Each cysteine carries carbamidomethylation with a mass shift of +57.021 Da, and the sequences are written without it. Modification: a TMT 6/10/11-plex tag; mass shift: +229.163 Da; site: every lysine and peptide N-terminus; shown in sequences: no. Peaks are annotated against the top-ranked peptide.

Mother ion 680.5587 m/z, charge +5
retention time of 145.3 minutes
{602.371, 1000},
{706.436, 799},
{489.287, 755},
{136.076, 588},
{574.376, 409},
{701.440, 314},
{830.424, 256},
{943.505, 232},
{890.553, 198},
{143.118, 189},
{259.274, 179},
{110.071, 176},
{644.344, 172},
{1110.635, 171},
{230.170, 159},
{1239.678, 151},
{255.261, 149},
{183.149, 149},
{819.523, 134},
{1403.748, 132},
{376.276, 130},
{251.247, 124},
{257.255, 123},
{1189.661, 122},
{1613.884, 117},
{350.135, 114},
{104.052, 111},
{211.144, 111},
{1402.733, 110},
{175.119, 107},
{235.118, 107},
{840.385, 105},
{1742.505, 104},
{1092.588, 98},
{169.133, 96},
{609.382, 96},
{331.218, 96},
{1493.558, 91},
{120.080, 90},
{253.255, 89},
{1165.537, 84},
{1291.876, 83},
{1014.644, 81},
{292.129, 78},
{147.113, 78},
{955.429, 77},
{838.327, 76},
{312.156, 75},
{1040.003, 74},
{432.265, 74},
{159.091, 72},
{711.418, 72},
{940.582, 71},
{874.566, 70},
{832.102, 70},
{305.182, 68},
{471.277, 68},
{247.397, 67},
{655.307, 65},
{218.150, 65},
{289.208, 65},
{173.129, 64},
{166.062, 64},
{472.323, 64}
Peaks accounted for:
  175.119 y1 +R
  472.323 y4 +AIL
  609.382 y5 +H
  706.436 y6 +P
  819.523 y7 +L
  890.553 y8 +A
  1110.635 y10 +GY
  1239.678 y11 +E
  1402.733 y12 +Y
  331.218 b1 +T
  432.265 b2 +T
  489.287 b3 +G
  602.371 b4 +I
  701.440 b5 +V
  471.277 b3-H2O
  574.376 a4
  183.149 internal PI-CO
  211.144 internal PI
  235.118 internal PH
  292.129 internal GYA
  350.135 internal YEG
  104.052 Imm-M
  110.071 Imm-H
  136.076 Imm-Y
  230.170 intact tag
  1403.748 y12 iso1
Candidate sequences:
1) TTGIVMDSGDGVSHTVPIYEGYALPHAILR [0.90]
Elemental formula: C149[13C]4H241N38[15N]O46S
Calculated mass: 3397.7543 Da
Mass error: +0.8 ppm

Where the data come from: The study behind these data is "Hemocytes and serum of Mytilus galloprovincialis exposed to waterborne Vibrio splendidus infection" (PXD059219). Sample: Mytilus galloprovincialis. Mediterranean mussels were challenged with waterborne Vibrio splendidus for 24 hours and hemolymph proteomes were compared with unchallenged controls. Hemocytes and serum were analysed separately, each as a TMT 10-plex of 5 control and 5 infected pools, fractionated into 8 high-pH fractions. Sample details: run type: fraction series; material: hemocytes; tmt mix: 5 control and 5 Vibrio splendidus infected pools; fraction: high pH fraction 5. Cleavage enzyme: trypsin. The experiment used LTQ Orbitrap Elite as its mass spectrometer.